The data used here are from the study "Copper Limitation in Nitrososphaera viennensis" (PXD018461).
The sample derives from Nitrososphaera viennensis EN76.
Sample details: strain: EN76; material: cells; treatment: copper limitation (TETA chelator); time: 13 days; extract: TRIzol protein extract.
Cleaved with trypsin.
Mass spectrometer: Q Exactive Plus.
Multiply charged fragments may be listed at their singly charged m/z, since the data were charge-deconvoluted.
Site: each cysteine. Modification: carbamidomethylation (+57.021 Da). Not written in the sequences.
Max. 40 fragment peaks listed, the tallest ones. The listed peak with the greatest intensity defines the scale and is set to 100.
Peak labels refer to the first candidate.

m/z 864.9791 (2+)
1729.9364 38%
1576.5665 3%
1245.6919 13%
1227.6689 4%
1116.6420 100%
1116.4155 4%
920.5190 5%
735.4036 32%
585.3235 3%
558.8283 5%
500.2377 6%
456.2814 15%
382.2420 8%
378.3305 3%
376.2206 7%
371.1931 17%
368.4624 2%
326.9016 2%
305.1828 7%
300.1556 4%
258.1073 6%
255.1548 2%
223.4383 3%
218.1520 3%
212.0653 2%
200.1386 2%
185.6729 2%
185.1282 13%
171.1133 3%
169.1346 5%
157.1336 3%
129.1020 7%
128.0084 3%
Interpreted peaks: y1-H2O+ at 129.1020, a2+ at 157.1336, int GL at 171.1133, b2+ at 185.1282, y2-H2O+ at 200.1386, y2+ at 218.1520, int AEG at 258.1073, int EGL at 300.1556, y3+ at 305.1828, b4+ at 371.1931, y4+ at 376.2206, y11++ at 558.8283, y7+ at 735.4036, y9+ at 920.5190, y11+ at 1116.6420, y12-H2O+ at 1227.6689, y12+ at 1245.6919
Possible peptides:
  LAEGLEPVGKPYVASAK, 0.99
Monoisotopic mass: 1727.9458 Da | Precursor error: -1.2 ppm | Bond coverage: 9 of 16 | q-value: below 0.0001 | Protein: CARDB domain-containing protein (NVIE_000570, A0A060HFT4) | Position in protein: 112-128 | Species: Nitrososphaera viennensis | Residues whose order the peaks leave open: L1-A2, E3-G4, P7-V8, G9-K10, P11-V13, A16-K17